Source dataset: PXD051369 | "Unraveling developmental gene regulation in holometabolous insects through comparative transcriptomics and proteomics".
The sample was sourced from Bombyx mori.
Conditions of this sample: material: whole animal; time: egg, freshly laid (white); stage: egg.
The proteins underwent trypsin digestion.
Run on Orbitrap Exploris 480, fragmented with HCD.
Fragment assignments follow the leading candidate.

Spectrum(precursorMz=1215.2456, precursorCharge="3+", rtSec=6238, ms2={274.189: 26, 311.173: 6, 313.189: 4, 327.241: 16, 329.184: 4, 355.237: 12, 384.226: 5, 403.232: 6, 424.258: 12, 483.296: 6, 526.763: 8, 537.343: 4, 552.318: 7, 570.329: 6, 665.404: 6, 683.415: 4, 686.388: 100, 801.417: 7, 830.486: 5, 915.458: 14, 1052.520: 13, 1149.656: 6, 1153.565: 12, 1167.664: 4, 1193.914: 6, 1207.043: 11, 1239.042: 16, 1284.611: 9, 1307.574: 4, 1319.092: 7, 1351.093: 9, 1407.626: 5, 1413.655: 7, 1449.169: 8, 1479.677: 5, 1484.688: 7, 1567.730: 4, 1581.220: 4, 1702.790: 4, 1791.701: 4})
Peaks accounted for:
274.189 y2
311.173 internal-IQS-H2O
313.189 internal-AIQ
327.241 a4
329.184 internal-IQS
355.237 b4
384.226 internal-AAIQ
403.232 y3
483.296 b5
526.763 y9++
552.318 b6-H2O
570.329 b6
665.404 b7-H2O
683.415 b7
686.388 y6
801.417 y7
830.486 b8
915.458 y8
1052.520 y9
1149.656 b11-H2O
1153.565 y10
1167.664 b11
1193.914 parent-CH4SO+++
1207.043 y22-CH4SO++
1239.042 y22++
1284.611 y11
1307.574 y23++
1319.092 y24-CH4SO++
1351.093 y24++
1407.626 y25++
1413.655 y12
1479.677 b27++
1484.688 y13
1581.220 y28++
Possible peptides: {"VAAIQSIFISHPTGEMM(ox)QAMAEMTHNDPSVEVR": 0.40, "VAAIQSIFISHPTGEM(ox)MQAMAEMTHNDPSVEVR": 0.30, "VAAIQSIFISHPTGEMMQAM(ox)AEMTHNDPSVEVR": 0.25}
These differ only in where the modification sits.
Precursor neutral mass: 3642.715 Da